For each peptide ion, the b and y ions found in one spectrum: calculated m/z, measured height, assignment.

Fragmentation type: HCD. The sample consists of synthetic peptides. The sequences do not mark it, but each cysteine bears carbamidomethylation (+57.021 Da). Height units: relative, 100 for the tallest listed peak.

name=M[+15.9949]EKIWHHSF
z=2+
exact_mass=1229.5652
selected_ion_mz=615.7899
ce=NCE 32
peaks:
390.177   100 "y3+",
841.403   66 "b6+",
826.399   46 "y6+",
542.272   39 "y8++",
277.085   35 "b2+",
954.494   35 "y7+",
713.315   34 "y5+",
533.250   30 "b8++",
253.118   29 "y2+",
489.734   28 "b7++",
518.264   28 "b4+",
166.086   23 "y1+",
405.180   19 "b3+"
//

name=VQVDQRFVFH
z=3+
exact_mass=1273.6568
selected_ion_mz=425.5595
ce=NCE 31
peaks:
156.077   100 "y1+",
417.224   39 "y6++",
524.272   26 "y8++",
303.145   22 "y2+",
228.134   19 "b2+",
474.738   12 "y7++",
588.301   7 "y9++",
948.469   7 "y7+",
873.458   5 "b7+",
833.442   4 "y6+",
327.203   3 "b3+",
705.383   3 "y5+",
402.214   2 "y3+",
549.282   2 "y4+"
//

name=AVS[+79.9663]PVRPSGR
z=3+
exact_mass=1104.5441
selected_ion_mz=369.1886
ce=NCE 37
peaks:
384.727   100 "y7++",
416.225   100 "y4+",
175.119   34 "y1+",
336.201   30 "y6++",
286.667   11 "y5++",
171.113   9 "b2+",
319.172   6 "y3+",
232.140   3 "y2+",
208.616   2 "y4++",
338.111   2 "b3+",
572.326   2 "y5+",
671.395   2 "y6+"
//

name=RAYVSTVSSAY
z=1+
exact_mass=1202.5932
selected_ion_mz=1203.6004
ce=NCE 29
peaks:
1022.527   100 "b10+",
951.489   37 "b9+",
777.425   32 "b7+",
864.457   31 "b8+",
490.277   24 "b4+",
678.357   24 "b6+",
228.146   23 "b2+",
391.209   19 "b3+",
577.309   17 "b5+"
//

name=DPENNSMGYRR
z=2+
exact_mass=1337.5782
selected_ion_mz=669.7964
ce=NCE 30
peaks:
612.283   100 "y10++",
499.235   4 "y8++",
175.119   2 "y1+",
563.757   2 "y9++"
//

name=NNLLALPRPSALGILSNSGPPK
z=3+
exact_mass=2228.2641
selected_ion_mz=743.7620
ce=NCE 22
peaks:
888.012   100 "y18++",
944.554   88 "y19++",
795.952   54 "y16++",
342.177   42 "b3+",
852.494   32 "y17++",
229.093   24 "b2+",
1001.096   24 "y20++",
455.261   18 "b4+",
686.347   12 "y7+",
526.298   8 "b5+",
639.382   8 "b6+",
659.385   8 "b13++",
715.928   8 "b14++",
799.431   8 "y8+",
969.536   8 "y10+",
341.218   6 "y3+",
772.470   6 "b15++"
//

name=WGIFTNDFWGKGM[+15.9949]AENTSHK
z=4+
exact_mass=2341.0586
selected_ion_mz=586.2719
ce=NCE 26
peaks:
681.317   100 "y12++",
588.277   60 "y11++",
586.294   59 "y5+",
244.108   22 "b2+",
662.632   22 "y17+++",
754.851   22 "y13++",
834.378   21 "b7+",
812.365   17 "y14++",
869.386   15 "y15++",
919.910   13 "y16++",
993.444   11 "y17++",
357.192   10 "b3+",
503.570   10 "y13+++",
719.351   9 "b6+",
454.547   7 "y12+++",
147.113   6 "y1+",
613.609   6 "y16+++",
700.327   6 "y18+++",
786.374   6 "y7+",
495.719   5 "y9++",
541.912   4 "y14+++",
559.767   4 "y10++",
371.204   2 "y3+",
472.251   2 "y4+",
579.927   2 "y15+++",
605.308   2 "b5+",
293.651   1 "y5++"
//